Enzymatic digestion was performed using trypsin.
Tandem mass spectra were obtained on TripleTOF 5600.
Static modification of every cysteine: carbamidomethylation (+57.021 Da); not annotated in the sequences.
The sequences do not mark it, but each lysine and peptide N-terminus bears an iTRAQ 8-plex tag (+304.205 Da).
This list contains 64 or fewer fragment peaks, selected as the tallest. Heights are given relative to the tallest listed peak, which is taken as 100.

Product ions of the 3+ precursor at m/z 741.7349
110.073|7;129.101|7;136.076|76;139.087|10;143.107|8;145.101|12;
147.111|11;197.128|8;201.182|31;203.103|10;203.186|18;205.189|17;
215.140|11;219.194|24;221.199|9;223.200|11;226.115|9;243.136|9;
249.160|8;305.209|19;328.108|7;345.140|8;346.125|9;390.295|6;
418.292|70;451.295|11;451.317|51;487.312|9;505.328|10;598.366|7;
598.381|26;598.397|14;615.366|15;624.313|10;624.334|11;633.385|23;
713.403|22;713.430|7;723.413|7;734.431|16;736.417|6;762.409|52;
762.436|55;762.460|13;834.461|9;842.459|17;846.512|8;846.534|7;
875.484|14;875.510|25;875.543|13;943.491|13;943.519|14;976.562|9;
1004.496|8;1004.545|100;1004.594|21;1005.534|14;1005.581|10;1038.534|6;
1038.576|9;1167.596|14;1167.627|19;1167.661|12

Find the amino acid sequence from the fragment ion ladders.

The precursor at m/z 741.7349, charge 3+, has a neutral mass of 2222.183 Da.

y series, reading in from the C-terminus, initial value water plus a proton (19.018):
y1 451.317: +432.299 = K(+304.21)
y2 598.381: +147.064 = F
y3 713.403: +115.022 = D
y4 842.459: +129.056 = E
y5 943.491: +101.032 = T
From the last y ion up to MH+: 1279.70 = an unread stretch

b series, read from the N-terminus, beginning at a proton (1.007):
b1 418.292: +417.285 = L/I with the terminal +304.21
b2 505.328: +87.036 = S
b3 633.385: +128.057 = Q
b4 762.436: +129.051 = E
b5 875.510: +113.074 = L/I
b6 1004.545: +129.035 = E
b7 1167.627: +163.082 = Y

Joining the ladders at b 1167.627 and y 943.491: 113.08 = L/I

Peptide matched to the spectrum: LSQELEYLTEDFK, computed mass 2222.193 Da. The ladders do not distinguish L from I.

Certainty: 0.99
Annotated peaks: 451.317 is y1+ +K; 598.381 is y2+ +F; 713.403 is y3+ +D; 842.459 is y4+ +E; 943.491 is y5+ +T; 418.292 is b1+ +L; 505.328 is b2+ +S; 633.385 is b3+ +Q; 762.436 is b4+ +E; 875.510 is b5+ +L; 1004.545 is b6+ +E; 1167.627 is b7+ +Y; 1038.576 is y6-H2O+; 487.312 is b2-H2O+; 615.366 is b3-H2O+; 390.295 is a1+; 734.431 is a4+; 976.562 is a6+; 197.128 is internal-LT-H2O; 215.140 is internal-LT; 345.140 is internal-SQE; 346.125 is internal-TED; 136.076 is immonium Y; 305.209 is tag ion